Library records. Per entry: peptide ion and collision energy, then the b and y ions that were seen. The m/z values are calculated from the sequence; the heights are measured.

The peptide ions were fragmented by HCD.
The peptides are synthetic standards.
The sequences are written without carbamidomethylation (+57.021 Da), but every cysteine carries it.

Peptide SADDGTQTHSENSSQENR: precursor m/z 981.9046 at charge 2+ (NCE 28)
289.162	0.12 = y(2)
787.843	1.00 = y(14)^2+
834.370	0.12 = y(7)
845.357	0.50 = y(15)^2+
902.870	0.38 = y(16)^2+
913.365	0.25 = b(9)
963.413	0.12 = y(8)
1050.445	0.50 = y(9)
1187.504	0.38 = y(10)
1288.551	0.25 = y(11)

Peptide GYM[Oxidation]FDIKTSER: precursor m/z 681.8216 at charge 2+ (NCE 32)
175.119	0.43 = y(1)
221.092	0.64 = b(2)
304.162	0.05 = y(2)
310.672	0.03 = y(5)^2+
367.214	0.10 = y(6)^2+
368.127	0.45 = b(3)
391.194	0.24 = y(3)
424.727	0.09 = y(7)^2+
492.241	0.73 = y(4)
498.261	0.26 = y(8)^2+
515.196	0.03 = b(4)
571.779	0.77 = y(9)^2+
620.336	1.00 = y(5)
630.223	0.14 = b(5)
653.311	0.12 = y(10)^2+
733.420	0.84 = y(6)
743.307	0.04 = b(6)
848.447	0.80 = y(7)
972.450	0.01 = b(8)
995.516	0.94 = y(8)
1142.551	0.11 = y(9)

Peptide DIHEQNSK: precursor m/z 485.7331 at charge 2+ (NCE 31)
147.113	0.07 = y(1)
229.118	0.03 = b(2)
234.145	0.05 = y(2)
366.177	0.14 = b(3)
371.678	1.00 = y(6)^2+
428.220	0.14 = y(7)^2+
476.246	0.07 = y(4)
495.220	0.05 = b(4)
605.289	0.29 = y(5)
623.278	0.04 = b(5)
737.321	0.04 = b(6)
742.348	0.26 = y(6)
824.353	0.02 = b(7)

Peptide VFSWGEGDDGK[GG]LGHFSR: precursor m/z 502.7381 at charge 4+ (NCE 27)
175.119	0.03 = y(1)
247.144	0.10 = b(2)
262.151	0.03 = y(2)
273.643	0.01 = y(4)^2+
302.154	0.01 = y(5)^2+
334.176	0.03 = b(3)
358.696	0.03 = y(6)^2+
409.219	0.06 = y(3)
415.871	0.01 = y(10)^3+
434.878	0.03 = y(11)^3+
479.764	0.03 = y(7)^2+
496.899	0.03 = y(13)^3+
508.275	0.12 = y(8)^2+
546.278	0.05 = y(4)
558.925	0.09 = y(14)^3+
565.789	0.15 = y(9)^2+
577.277	0.01 = b(5)
587.936	0.05 = y(15)^3+
603.300	0.12 = y(5)
623.302	0.05 = y(10)^2+
636.959	0.02 = y(16)^3+
651.813	0.34 = y(11)^2+
716.334	0.15 = y(12)^2+
744.845	1.00 = y(13)^2+
837.885	0.10 = y(14)^2+
881.401	0.04 = y(15)^2+
1015.543	0.03 = y(8)

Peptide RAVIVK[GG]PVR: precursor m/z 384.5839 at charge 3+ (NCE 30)
175.119	0.19 = y(1)
186.124	0.13 = y(3)^2+
228.146	0.02 = b(2)
274.187	0.07 = y(2)
307.193	0.03 = y(4)^2+
327.214	0.22 = b(3)
356.727	0.02 = y(5)^2+
371.240	1.00 = y(3)
391.256	0.03 = b(6)^2+
440.298	0.37 = b(4)
539.366	0.26 = b(5)
613.378	0.23 = y(4)
712.446	0.10 = y(5)
781.504	0.03 = b(6)

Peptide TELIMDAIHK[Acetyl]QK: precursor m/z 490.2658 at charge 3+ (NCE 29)
147.113	0.28 = y(1)
231.098	1.00 = b(2)
291.672	0.08 = y(4)^2+
344.182	0.12 = b(3)
441.246	0.11 = y(7)^2+
445.277	0.28 = y(3)
506.766	0.92 = y(8)^2+
563.308	0.79 = y(9)^2+
582.336	0.55 = y(4)
619.850	0.98 = y(10)^2+
684.371	0.13 = y(11)^2+
695.420	0.14 = y(5)
881.484	0.45 = y(7)
1012.524	0.78 = y(8)

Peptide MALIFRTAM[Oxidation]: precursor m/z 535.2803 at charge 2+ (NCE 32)
166.053	0.13 = y(1)
203.085	0.70 = b(2)
237.090	0.02 = y(2)
316.169	0.41 = b(3)
338.138	0.01 = y(3)
377.699	0.02 = y(6)^2+
429.253	0.01 = b(4)
494.239	0.11 = y(4)
641.308	1.00 = y(5)
732.423	0.02 = b(6)
754.392	0.71 = y(6)
833.470	0.02 = b(7)
867.476	0.53 = y(7)
904.507	0.04 = b(8)
938.513	0.28 = y(8)

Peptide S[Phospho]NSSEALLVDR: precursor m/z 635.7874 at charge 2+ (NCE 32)
175.119	0.46 = y(1)
282.049	0.10 = b(2)
290.146	0.31 = y(2)
369.081	0.06 = b(3)
389.214	0.52 = y(3)
502.298	0.80 = y(4)
615.382	0.70 = y(5)
686.420	1.00 = y(6)
815.462	0.55 = y(7)
902.494	0.81 = y(8)
989.526	0.23 = y(9)

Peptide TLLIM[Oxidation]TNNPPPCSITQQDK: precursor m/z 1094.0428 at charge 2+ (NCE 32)
215.139	0.17 = b(2)
328.223	0.21 = b(3)
441.307	0.07 = b(4)
518.257	0.05 = y(4)
619.305	0.13 = y(5)
635.808	0.08 = y(11)^2+
732.389	0.04 = y(6)
803.433	0.04 = b(7)
819.421	0.11 = y(7)
917.476	0.07 = b(8)
979.451	0.07 = y(8)
1076.504	0.21 = y(9)
1173.557	0.40 = y(10)
1270.610	1.00 = y(11)
1384.653	0.07 = y(12)
1599.743	0.09 = y(14)

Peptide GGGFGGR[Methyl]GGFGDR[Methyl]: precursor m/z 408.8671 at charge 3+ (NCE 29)
115.050	0.07 = b(2)
172.072	0.03 = b(3)
189.135	0.09 = y(1)
361.183	0.02 = y(3)
425.220	0.08 = y(8)^2+
453.731	1.00 = y(9)^2+
527.265	0.19 = y(10)^2+
555.776	0.26 = y(11)^2+
565.273	0.01 = y(5)
584.286	0.02 = y(12)^2+
622.294	0.04 = y(6)

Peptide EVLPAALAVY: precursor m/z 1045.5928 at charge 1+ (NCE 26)
229.118	0.03 = b(2)
281.150	0.02 = y(2)
342.202	0.06 = b(3)
439.255	0.03 = b(4)
465.271	0.02 = y(4)
510.292	0.07 = b(5)
536.308	0.02 = y(5)
581.329	0.57 = b(6)
607.345	0.02 = y(6)
694.413	0.48 = b(7)
704.398	0.52 = y(7)
765.451	1.00 = b(8)
817.482	0.10 = y(8)
864.519	0.53 = b(9)

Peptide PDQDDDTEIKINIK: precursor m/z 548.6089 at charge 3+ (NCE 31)
147.113	1.00 = y(1)
213.087	0.53 = b(2)
260.197	0.23 = y(2)
341.146	0.09 = b(3)
364.755	0.23 = y(6)^2+
374.240	0.08 = y(3)
479.800	0.25 = y(8)^2+
487.324	0.41 = y(4)
537.314	0.13 = y(9)^2+
571.199	0.10 = b(5)
594.827	0.13 = y(10)^2+
615.419	0.37 = y(5)
652.341	0.44 = y(11)^2+
686.226	0.35 = b(6)
716.370	0.27 = y(12)^2+
728.503	0.25 = y(6)
773.883	0.92 = y(13)^2+
857.545	0.11 = y(7)
958.593	0.11 = y(8)

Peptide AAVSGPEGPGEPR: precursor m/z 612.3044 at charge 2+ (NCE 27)
143.081	0.18 = b(2)
175.119	0.02 = y(1)
242.150	0.37 = b(3)
272.172	0.61 = y(2)
329.182	0.26 = b(4)
386.203	0.17 = b(5)
401.214	0.03 = y(3)
419.706	0.54 = y(8)^2+
448.217	0.43 = y(9)^2+
458.236	0.02 = y(4)
491.733	0.57 = y(10)^2+
541.267	0.53 = y(11)^2+
555.289	0.35 = y(5)
576.786	0.06 = y(12)^2+
612.310	0.89 = y(6)
669.320	0.06 = b(8)
741.353	0.06 = y(7)
838.405	0.80 = y(8)
895.427	0.70 = y(9)
952.437	0.11 = b(11)
982.459	1.00 = y(10)
1081.527	0.08 = y(11)